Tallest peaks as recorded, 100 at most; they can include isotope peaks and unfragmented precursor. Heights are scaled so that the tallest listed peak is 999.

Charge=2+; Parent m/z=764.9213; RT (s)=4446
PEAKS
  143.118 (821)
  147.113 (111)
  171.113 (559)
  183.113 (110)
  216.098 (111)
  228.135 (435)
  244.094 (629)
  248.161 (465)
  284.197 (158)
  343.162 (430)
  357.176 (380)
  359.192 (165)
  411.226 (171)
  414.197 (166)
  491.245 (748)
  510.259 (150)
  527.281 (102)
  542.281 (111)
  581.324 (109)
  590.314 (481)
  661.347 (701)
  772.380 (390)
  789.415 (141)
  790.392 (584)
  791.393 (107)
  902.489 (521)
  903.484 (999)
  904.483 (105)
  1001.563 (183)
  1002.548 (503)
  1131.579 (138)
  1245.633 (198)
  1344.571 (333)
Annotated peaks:
147.113,y1 +K
248.161,y2 +T
491.245,y4 +NE
590.314,y5 +V
661.347,y6 +A
790.392,y7 +Q[+0.9840]
903.484,y8 +L
1002.548,y9 +V
1131.579,y10 +E
1245.633,y11 +N
171.113,b2 +GL
284.197,b3 +L
527.281,b5 +NE
359.192,y3-H2O
772.380,y7-H2O
510.259,b5-NH3
143.118,a2
216.098,internal NE-CO
228.135,internal LN
244.094,internal NE
343.162,internal NEV
357.176,internal LNE
414.197,internal Q[+0.9840]AVN
791.393,y7 iso1
904.483,y8 iso1
Matches:
1) GLLNEVLQ[+0.9840]AVNETK	85%
Modified residues: deamidation on Q8
Elemental formula: C66H113N17O24
Calculated mass: 1527.8144 Da
Precursor mass error: +8.9 ppm
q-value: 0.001
Protein: GTP pyrophosphokinase (relA, O54408)
Position in protein: 670-683
Protein's organism: Bacillus subtilis
Measured neutral mass: 1527.828 Da

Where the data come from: Proteins were proteolysed with trypsin. Peptides were fragmented with HCD.